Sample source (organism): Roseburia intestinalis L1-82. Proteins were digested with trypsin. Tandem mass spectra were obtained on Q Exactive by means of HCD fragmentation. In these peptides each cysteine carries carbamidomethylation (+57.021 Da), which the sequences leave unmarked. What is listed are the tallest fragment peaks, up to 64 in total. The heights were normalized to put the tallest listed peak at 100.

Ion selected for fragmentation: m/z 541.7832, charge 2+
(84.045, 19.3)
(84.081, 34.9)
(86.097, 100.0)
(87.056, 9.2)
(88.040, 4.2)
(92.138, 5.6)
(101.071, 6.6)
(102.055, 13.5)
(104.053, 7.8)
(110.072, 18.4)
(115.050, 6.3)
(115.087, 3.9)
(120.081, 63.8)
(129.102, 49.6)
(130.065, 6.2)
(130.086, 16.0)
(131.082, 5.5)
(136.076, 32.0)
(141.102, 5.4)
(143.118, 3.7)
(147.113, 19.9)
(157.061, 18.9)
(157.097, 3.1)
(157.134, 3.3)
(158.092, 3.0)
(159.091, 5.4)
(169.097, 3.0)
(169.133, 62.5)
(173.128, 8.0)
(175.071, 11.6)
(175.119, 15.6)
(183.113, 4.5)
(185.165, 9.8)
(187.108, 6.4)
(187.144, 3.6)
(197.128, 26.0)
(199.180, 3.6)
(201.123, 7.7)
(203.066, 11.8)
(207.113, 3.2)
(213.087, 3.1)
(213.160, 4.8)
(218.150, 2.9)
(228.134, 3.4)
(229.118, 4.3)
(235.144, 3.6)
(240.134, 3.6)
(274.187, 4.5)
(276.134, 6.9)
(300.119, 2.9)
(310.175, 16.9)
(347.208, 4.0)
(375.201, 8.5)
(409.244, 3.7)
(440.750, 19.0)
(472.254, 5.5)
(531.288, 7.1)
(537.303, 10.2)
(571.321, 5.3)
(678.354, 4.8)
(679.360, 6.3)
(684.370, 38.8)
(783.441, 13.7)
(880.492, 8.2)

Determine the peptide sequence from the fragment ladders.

From precursor m/z 541.7832 and charge 2+, the neutral mass comes to 1081.552 Da.

From the C-terminus, the y series, with water plus one proton (19.018) as its origin:
y1 147.113: +128.095 = K
y2 310.175: +163.062 = Y
y3 409.244: +99.069 = V
y? 537.303: +128.059 = a gap that could be Q, or A + G
y? 684.370: +147.067 = F
y? 783.441: +99.071 = V
y? 880.492: +97.051 = P
From the last y ion to the whole peptide (MH+): 202.07 = a gap that could be A + M, or D + S

b ladder (N-terminus first), start = proton (1.007):
b2 203.066: +202.059 = a gap that could be A + M, or D + S
b3 300.119: +97.053 = P

Combined: <gap 202.059>PVF<gap 128.059>VYK. These steps give only the mass of each gap.

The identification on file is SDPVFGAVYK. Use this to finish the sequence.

202.059 Da is SD, whose residues add up to 202.059.
128.059 Da is GA, whose residues add up to 128.059.
The peptide's calculated mass is 1081.544 Da.

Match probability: 99%
Peaks accounted for: 84.081 [immonium K-NH3], 88.040 [immonium D], 120.081 [immonium F], 129.102 [y1-H2O], 130.086 [y1-NH3], 136.076 [immonium Y], 147.113 [y1], 175.071 [a2], 203.066 [b2], 228.134 [GAV internal], 276.134 [FGA internal], 300.119 [b3], 310.175 [y2], 375.201 [VFGA internal], 409.244 [y3], 440.750 [y8++], 472.254 [PVFGA internal], 537.303 [y5], 571.321 [PVFGAV internal], 684.370 [y6], 783.441 [y7], 880.492 [y8]